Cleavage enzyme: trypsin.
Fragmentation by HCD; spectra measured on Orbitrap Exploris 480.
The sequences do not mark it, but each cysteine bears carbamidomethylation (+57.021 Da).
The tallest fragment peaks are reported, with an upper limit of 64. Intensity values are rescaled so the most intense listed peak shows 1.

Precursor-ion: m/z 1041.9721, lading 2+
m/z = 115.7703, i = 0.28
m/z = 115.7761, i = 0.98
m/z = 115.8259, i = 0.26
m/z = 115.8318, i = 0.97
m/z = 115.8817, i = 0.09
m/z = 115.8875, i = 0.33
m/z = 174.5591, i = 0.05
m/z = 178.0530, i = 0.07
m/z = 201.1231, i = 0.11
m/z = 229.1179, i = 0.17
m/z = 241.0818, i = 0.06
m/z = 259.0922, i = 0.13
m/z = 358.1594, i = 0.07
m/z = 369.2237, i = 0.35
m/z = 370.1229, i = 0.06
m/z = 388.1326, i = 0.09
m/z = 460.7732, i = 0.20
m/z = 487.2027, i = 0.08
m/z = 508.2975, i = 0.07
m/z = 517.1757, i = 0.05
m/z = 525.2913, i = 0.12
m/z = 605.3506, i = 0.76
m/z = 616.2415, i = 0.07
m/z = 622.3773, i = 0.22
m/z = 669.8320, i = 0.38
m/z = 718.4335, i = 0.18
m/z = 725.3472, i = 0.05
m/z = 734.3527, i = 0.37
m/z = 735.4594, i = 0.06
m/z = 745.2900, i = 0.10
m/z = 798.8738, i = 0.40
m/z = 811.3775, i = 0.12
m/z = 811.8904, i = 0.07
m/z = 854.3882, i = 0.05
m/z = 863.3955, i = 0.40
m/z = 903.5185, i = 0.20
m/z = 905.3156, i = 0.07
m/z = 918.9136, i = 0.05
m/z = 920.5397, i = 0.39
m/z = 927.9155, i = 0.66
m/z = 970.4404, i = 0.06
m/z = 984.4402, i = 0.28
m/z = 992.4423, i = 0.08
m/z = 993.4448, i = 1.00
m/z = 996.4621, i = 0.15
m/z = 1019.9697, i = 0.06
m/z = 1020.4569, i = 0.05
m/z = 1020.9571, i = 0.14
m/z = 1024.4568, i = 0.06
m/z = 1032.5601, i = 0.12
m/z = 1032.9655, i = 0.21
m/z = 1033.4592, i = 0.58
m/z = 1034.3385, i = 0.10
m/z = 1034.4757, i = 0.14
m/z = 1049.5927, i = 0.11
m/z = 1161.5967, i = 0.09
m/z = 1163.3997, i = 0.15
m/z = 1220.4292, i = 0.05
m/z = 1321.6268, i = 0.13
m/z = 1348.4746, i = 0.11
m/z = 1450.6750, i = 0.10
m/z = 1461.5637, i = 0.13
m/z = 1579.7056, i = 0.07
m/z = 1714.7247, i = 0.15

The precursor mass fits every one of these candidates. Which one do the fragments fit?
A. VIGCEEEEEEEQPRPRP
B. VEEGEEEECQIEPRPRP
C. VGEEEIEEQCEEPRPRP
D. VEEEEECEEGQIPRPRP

VEEEEECEEGQIPRPRP, candidate D. b and y ions that find a matching peak: 6 for A, 10 for B, 6 for C and 25 for D.

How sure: secure
Assigned peaks: 201.12 (a2) | 229.12 (b2) | 241.08 (EE-H2O internal) | 259.09 (EE internal) | 358.16 (b3) | 369.22 (y3) | 370.12 (EEE-H2O internal) | 388.13 (EEE internal) | 460.77 (y8^2+) | 487.20 (b4) | 508.30 (y4-NH3) | 517.18 (EEEE internal) | 525.29 (y9^2+) | 605.35 (y5-NH3) | 616.24 (b5) | 622.38 (y5) | 669.83 (y11^2+) | 718.43 (y6-NH3) | 725.35 (y12-H2O^2+) | 734.35 (y12^2+) | 735.46 (y6) | 745.29 (b6) | 798.87 (y13^2+) | 854.39 (y14-H2O^2+) | 863.40 (y14^2+) | 903.52 (y8-NH3) | 905.32 (b7) | 918.91 (y15-H2O^2+) | 920.54 (y8) | 927.92 (y15^2+) | 984.44 (b16^2+) | 992.44 (y16^2+) | 1032.56 (y9-NH3) | 1032.97 (prec-H2O^2+) | 1033.46 (prec-NH3^2+) | 1049.59 (y9) | 1161.60 (y10-NH3) | 1163.40 (b9) | 1220.43 (b10) | 1321.63 (y11-NH3) | 1348.47 (b11) | 1450.68 (y12-NH3) | 1461.56 (b12) | 1579.71 (y13-NH3) | 1714.72 (b14)